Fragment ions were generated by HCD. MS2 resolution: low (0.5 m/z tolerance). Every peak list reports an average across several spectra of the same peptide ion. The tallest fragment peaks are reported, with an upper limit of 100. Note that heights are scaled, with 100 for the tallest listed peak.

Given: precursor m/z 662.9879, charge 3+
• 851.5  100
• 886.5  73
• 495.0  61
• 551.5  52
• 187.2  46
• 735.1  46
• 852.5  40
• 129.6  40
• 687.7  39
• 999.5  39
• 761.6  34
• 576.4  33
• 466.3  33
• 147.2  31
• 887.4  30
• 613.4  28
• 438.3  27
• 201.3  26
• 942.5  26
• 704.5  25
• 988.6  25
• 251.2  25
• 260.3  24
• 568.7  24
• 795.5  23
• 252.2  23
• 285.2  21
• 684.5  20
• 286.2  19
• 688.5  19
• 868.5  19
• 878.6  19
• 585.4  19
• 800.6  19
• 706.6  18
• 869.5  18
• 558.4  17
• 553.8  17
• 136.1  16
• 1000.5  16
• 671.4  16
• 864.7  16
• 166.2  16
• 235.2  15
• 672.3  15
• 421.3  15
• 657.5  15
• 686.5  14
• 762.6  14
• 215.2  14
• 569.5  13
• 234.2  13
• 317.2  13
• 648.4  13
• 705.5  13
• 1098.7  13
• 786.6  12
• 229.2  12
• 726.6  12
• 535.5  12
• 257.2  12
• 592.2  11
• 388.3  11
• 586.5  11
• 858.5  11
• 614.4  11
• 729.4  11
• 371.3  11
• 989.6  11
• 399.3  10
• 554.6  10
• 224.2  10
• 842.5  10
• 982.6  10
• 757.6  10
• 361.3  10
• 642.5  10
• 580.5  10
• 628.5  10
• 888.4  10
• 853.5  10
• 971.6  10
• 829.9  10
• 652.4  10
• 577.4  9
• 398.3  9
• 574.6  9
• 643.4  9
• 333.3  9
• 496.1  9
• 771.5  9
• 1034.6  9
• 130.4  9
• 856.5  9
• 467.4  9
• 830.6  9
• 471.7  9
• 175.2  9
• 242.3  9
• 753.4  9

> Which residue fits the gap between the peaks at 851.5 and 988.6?
The gap comes to 137.1. The residue that fits is histidine (H), residue mass 137.1.

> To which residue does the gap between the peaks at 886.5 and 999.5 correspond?
A difference of 113.0 is observed; it matches leucine or isoleucine (L/I), residue mass 113.1.

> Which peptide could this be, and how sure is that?
- DVNHFASDIHFQGMQLK [0.99]

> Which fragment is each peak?
y1: 147.2
y2: 260.3
y3: 388.3
y5: 576.4
y6: 704.5
y7: 851.5
y8: 988.6
y8²⁺: 495.0
y9²⁺: 551.5
y11²⁺: 652.4
y12²⁺: 687.7
y13²⁺: 761.6
y14²⁺: 829.9
b2: 215.2
b4: 466.3
b5: 613.4
b6: 684.5
b7: 771.5
b8: 886.5
b9: 999.5
b11²⁺: 642.5
b12²⁺: 706.6
b13²⁺: 735.1
b14²⁺: 800.6
b15²⁺: 864.7
y2-H2O: 242.3
y3-NH3: 371.3
y5-H2O: 558.4
b7-H2O: 753.4
a2: 187.2
a4: 438.3
b4 M+1: 467.4
y5 M+1: 577.4
b5 M+1: 614.4
y6 M+1: 705.5
y7 M+1: 852.5
b8 M+1: 887.4
y8 M+1: 989.6
b9 M+1: 1000.5

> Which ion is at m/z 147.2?
The signal at m/z 147.2 corresponds to y1, namely the last residue (K), charge 1+.

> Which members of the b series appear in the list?
b2, b4, b5, b6, b7, b8, b9, b11, b12, b13, b14 and b15.

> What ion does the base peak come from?
m/z 851.5 is y7: the last 7 residues (FQGMQLK), charge 1+.